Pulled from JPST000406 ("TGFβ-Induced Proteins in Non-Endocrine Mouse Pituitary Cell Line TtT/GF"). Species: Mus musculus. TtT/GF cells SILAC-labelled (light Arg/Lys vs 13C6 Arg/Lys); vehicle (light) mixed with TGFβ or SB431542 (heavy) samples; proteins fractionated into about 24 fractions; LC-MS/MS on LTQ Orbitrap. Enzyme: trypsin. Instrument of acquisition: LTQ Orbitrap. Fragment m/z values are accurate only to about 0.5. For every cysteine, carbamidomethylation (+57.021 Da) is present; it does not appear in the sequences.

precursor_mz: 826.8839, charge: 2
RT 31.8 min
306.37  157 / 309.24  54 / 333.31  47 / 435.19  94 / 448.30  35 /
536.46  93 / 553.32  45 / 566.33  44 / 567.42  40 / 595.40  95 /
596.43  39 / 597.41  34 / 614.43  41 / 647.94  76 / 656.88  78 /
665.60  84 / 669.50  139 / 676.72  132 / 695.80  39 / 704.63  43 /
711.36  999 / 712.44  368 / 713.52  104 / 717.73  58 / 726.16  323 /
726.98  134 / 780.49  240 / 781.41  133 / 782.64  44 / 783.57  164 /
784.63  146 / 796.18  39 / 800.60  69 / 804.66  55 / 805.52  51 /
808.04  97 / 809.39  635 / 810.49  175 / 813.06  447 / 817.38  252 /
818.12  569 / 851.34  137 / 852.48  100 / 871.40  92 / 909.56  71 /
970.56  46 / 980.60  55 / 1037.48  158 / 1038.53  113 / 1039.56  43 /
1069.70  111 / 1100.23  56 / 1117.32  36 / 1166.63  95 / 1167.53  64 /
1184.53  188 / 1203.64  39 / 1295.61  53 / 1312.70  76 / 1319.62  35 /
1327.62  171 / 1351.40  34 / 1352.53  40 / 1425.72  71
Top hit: QVIQDCEDENIQR(+6), probability 0.99
Molecular formula: C59[13C]6H107N21O27S
Error: -2.1 ppm
Explained intensity: 27%
Source protein: Integrin alpha-1 (Itga1, Q3V3R4)
Position in protein: 292-304
Stretches of unproven order: Q1-V2, N10-I11, Q12-R13
Fragment ions: y2 at 309.24, y4 at 536.46, y5 at 665.60, y6 at 780.49, y7 at 909.56, y8 at 1069.70, y9 at 1184.53, y10 at 1312.70, y10++ at 656.88, y11 at 1425.72, b9 at 1117.32, y9-H2O at 1166.63, y10-NH3 at 1295.61, b5-H2O at 566.33, b8-H2O at 970.56, b11-NH3 at 1327.62, a10 at 1203.64, parent-H2O++ at 818.12, y6 13C at 781.41